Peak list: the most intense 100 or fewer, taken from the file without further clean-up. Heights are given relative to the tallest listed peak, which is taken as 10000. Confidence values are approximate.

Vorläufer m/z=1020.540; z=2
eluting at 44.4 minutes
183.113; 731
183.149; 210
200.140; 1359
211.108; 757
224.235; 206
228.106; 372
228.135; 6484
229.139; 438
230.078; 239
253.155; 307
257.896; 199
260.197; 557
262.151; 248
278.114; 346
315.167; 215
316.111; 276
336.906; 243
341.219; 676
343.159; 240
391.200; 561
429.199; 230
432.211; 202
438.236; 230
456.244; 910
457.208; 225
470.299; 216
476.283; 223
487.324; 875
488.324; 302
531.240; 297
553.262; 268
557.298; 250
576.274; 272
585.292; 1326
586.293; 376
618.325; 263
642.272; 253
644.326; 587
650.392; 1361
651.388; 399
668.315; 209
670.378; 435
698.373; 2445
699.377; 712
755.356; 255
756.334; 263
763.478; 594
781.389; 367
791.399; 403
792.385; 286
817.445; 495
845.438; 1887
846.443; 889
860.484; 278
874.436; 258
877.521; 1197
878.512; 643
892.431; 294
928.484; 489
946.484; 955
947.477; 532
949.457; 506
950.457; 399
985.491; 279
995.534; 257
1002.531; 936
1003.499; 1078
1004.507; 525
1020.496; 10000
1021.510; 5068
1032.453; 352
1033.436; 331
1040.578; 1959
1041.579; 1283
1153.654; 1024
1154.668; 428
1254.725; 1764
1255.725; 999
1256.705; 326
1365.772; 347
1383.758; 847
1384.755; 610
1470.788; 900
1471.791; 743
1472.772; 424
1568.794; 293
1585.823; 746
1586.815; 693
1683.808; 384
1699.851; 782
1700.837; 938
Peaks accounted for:
mz,ion
260.20,y(2)
487.32,y(4)
650.39,y(5)
763.48,y(6)
877.52,y(7)
1040.58,y(8)
1153.65,y(9)
1254.73,y(10)
1383.76,y(11)
1470.79,y(12)
1585.82,y(13)
1699.85,y(14)
228.14,b(2)
341.22,b(3)
470.30,y(4)-NH3
860.48,y(7)-NH3
1568.79,y(13)-NH3
211.11,b(2)-NH3
438.24,b(4)-NH3
553.26,b(5)-NH3
200.14,a(2)
230.08,internal-ND
278.11,internal-YN
343.16,internal-LND
391.20,internal-LYN
457.21,internal-NLND
229.14,b(2) isotope
488.32,y(4) isotope
1041.58,y(8) isotope
1255.73,y(10) isotope
1384.76,y(11) isotope
1471.79,y(12) isotope
1586.82,y(13) isotope
Best candidate: INLNDSETLYNLYNLIK 99%
Modified residues: none
Calculated monoisotopic mass: 2039.0575 Da
Intensity explained: 41%
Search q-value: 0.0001
Order taken from the database: I1-N2, N14-L15, I16-K17

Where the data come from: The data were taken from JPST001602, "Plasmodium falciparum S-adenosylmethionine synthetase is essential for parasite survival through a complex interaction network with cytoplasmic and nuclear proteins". The study characterises S-adenosylmethionine synthetase (PfSAMS) of Plasmodium falciparum with a conditional knockdown and proximity-dependent biotin identification (BioID). Parasite lines expressing PfSAMS fused to GFP-BirA were biotin-labelled, and biotinylated proteins from schizonts or gametocytes were enriched on streptavidin and compared with controls to define the PfSAMS interaction network. Sample conditions: organism: Plasmodium falciparum; strain: NF54; extract: streptavidin pull-down of biotinylated proteins; method: nanoLC-MS/MS Orbitrap Exploris 480 DDA positive mode. Protease for the digest: trypsin. The technique used to fragment the peptides was HCD.